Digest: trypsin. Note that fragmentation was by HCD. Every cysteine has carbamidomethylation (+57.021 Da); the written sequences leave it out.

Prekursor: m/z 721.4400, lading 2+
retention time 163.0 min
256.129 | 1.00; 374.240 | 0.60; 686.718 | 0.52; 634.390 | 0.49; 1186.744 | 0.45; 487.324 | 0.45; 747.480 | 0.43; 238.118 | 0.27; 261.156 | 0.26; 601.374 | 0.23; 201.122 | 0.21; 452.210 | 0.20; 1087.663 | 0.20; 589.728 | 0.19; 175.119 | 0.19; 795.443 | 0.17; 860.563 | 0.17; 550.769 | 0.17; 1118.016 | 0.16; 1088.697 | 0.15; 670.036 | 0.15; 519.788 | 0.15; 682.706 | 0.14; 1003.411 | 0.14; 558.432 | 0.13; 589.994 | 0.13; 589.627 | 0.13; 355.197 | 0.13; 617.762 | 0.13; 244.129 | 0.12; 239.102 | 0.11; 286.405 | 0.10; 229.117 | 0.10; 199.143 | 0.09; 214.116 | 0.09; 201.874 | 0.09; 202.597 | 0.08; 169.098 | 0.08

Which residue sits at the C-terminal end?
It is lysine (K).

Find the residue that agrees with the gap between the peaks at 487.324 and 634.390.
The observed gap, 147.066, agrees with the residue mass of phenylalanine (F), 147.068.

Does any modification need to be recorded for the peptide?
Yes. To be listed: acetylation on the N-terminus.

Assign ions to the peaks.
214.116 (int. NV) | 238.118 (b2-H2O) | 239.102 (b2-NH3) | 244.129 (y2-NH3) | 256.129 (b2) | 261.156 (y2) | 355.197 (b3) | 374.240 (y3) | 452.210 (b4-NH3) | 487.324 (y4) | 634.390 (y5) | 747.480 (y6) | 860.563 (y7) | 1186.744 (y10)

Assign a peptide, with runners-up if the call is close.
1. [Acetyl]-VNVNLLIFLLNK (confident, 99%)

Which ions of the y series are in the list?
y2, y3, y4, y5, y6, y7 and y10.